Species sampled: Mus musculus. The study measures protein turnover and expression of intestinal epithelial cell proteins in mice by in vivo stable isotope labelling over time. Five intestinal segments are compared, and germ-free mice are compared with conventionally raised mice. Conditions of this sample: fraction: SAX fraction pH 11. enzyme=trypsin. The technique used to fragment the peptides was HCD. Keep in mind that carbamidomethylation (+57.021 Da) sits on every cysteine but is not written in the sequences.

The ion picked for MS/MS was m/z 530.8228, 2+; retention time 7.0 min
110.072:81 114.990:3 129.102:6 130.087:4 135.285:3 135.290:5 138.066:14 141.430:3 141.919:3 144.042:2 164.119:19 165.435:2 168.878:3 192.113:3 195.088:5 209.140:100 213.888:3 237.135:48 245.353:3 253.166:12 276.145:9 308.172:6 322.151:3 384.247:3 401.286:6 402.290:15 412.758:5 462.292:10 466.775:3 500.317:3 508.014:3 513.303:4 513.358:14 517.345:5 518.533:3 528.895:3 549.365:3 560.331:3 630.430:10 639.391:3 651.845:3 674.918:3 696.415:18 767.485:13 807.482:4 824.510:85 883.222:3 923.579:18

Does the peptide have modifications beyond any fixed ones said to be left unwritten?
No modifications to list.

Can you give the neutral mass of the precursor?
Subtract 1.00728 from the m/z and multiply the result by 2: 1059.631 Da.

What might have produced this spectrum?
HVGHLLRTK [99%]

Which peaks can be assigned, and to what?
* 110.07 = imm(H)
* 129.10 = y1-H2O
* 130.09 = y1-NH3
* 195.09 = int. GH
* 209.14 = a2
* 237.14 = b2
* 276.15 = b3-H2O
* 308.17 = int. GHL
* 384.25 = y6++
* 412.76 = y7++
* 462.29 = y8++
* 500.32 = y4-NH3
* 517.35 = y4
* 630.43 = y5
* 767.49 = y6
* 807.48 = y7-NH3
* 824.51 = y7
* 923.58 = y8

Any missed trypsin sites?
1, on the C-terminal side of R7.

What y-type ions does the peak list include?
y4, y5, y6, y7 and y8.